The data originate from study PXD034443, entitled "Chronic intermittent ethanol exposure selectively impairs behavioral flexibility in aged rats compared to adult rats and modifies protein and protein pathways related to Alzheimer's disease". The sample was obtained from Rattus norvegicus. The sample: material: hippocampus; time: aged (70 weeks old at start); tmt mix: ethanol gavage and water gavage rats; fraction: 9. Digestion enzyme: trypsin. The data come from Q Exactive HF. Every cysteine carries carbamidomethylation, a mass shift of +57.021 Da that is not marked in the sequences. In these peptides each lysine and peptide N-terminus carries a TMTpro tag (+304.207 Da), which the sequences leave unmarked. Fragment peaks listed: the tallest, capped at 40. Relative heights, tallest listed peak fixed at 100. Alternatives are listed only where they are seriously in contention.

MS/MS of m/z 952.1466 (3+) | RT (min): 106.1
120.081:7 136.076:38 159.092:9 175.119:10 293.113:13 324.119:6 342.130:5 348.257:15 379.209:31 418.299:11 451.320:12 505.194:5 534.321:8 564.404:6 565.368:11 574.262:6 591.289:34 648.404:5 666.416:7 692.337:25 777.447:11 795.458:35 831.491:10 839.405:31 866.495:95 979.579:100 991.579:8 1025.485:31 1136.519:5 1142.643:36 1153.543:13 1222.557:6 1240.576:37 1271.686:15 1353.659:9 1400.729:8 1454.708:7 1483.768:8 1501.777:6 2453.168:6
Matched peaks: 175.119 -> y1 +R | 379.209 -> y3 +GF | 591.289 -> y5 +PD | 692.337 -> y6 +T | 839.405 -> y7 +F | 1025.485 -> y8 +W | 1153.543 -> y9 +Q | 1240.576 -> y10 +S | 1353.659 -> y11 +L | 1454.708 -> y12 +T | 418.299 -> b1 +L | 565.368 -> b2 +F | 666.416 -> b3 +T | 795.458 -> b4 +E | 866.495 -> b5 +A | 979.579 -> b6 +L | 1142.643 -> b7 +Y | 1271.686 -> b8 +E | 1400.729 -> b9 +E | 1501.777 -> b10 +T | 574.262 -> y5-NH3 | 1136.519 -> y9-NH3 | 1222.557 -> y10-H2O | 648.404 -> b3-H2O | 777.447 -> b4-H2O | 1483.768 -> b10-H2O | 293.113 -> int. YE | 120.081 -> imm(F) | 136.076 -> imm(Y) | 159.092 -> imm(W)
Possible identities:
#1 LFTEALYEETLSQWFTPDGFR	99%
PTMs: only the fixed ones; Calculated monoisotopic mass: 2853.4186 Da; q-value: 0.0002; Precursor neutral mass: 2853.418 Da; Stretches of unproven order: P17-D18, G19-F20